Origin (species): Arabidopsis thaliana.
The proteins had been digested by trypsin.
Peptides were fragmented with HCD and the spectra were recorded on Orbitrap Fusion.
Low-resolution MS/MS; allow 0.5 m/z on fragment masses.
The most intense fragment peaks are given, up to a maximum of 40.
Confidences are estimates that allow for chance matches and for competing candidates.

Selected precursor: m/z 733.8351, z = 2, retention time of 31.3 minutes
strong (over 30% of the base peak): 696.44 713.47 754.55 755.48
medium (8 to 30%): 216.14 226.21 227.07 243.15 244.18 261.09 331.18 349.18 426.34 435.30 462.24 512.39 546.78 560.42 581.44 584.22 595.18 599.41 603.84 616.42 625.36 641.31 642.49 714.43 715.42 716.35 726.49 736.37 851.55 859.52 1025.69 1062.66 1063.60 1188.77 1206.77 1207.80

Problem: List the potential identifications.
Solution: IGPGHYEPPNGSQN (secure, 99%)

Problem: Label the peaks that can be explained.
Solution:
y2-H2O: 243.15
y2-NH3: 244.18
y2: 261.09
y3-NH3: 331.18
b5: 462.24
b11++: 560.42
y6-NH3: 599.41
y6: 616.42
b6: 625.36
y7-NH3: 696.44
y7: 713.47
y7 iso1: 714.43
a7: 726.49
b7-H2O: 736.37
b7: 754.55
b7 iso1: 755.48
b8: 851.55
b10: 1062.66
b10 iso1: 1063.60
b12-H2O: 1188.77
b12: 1206.77